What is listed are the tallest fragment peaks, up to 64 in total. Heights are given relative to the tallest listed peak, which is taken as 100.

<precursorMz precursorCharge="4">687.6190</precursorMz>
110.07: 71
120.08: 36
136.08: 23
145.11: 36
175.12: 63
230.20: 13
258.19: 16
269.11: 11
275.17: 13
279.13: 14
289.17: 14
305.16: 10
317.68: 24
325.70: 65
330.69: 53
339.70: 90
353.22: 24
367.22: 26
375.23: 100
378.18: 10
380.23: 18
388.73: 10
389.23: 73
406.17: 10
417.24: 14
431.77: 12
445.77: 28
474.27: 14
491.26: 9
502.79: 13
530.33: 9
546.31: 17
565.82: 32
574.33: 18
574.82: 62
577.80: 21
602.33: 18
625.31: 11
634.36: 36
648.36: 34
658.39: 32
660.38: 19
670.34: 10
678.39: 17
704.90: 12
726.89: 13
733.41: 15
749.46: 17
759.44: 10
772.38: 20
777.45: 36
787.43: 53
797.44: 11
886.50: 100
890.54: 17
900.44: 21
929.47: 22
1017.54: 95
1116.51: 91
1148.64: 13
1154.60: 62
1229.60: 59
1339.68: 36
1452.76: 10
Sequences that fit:
1. (+144.10)-K(+144.10)C(+57.02)TVIGGSGFLGQHMVEQLLER - very strong, 99%
Elemental formula: C114[13C]6H199N33[15N]2O34S2
Bonds covered: 18 of 21
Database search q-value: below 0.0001
Protein: Sterol-4-alpha-carboxylate 3-dehydrogenase, decarboxylating (Nsdhl, Q9R1J0)
Location: 28-49
Measured neutral mass: 2746.447 Da
Residues the ladder does not order: K1-C2, L20-E21
Identified fragments: y7 (886.50); y8 (1017.54); b3²⁺ (339.70); b4²⁺ (389.23); imm H (110.07); y1 (175.12); b9²⁺ (574.82); y9 (1154.60); y6 (787.43); b3-H2O²⁺ (330.69); b4 (777.45); imm F (120.08); whole tag (145.11); y11 (1339.68); b10²⁺ (648.36); y5 (658.39); b9-H2O²⁺ (565.82); b5²⁺ (445.77); y17²⁺ (929.47); y9²⁺ (577.80); b3-H2O (660.38); b4-H2O²⁺ (380.23); a4 (749.46); b3 (678.39); b8²⁺ (546.31); b5 (890.54); b12²⁺ (733.41); y3 (417.24); b2²⁺ (289.17); b7²⁺ (502.79); b9 (1148.64); y12²⁺ (726.89); b11²⁺ (704.90); internal HM (269.11); b13²⁺ (797.44); y12 (1452.76); y11²⁺ (670.34); b4-H2O (759.44); y4 (530.33)

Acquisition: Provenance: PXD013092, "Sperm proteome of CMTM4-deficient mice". The biological material was derived from Mus musculus. The sample: material: sperm; itraq mix: Cmtm4 knockout and wild type. The proteins were cleaved with trypsin. The instrument was Q Exactive.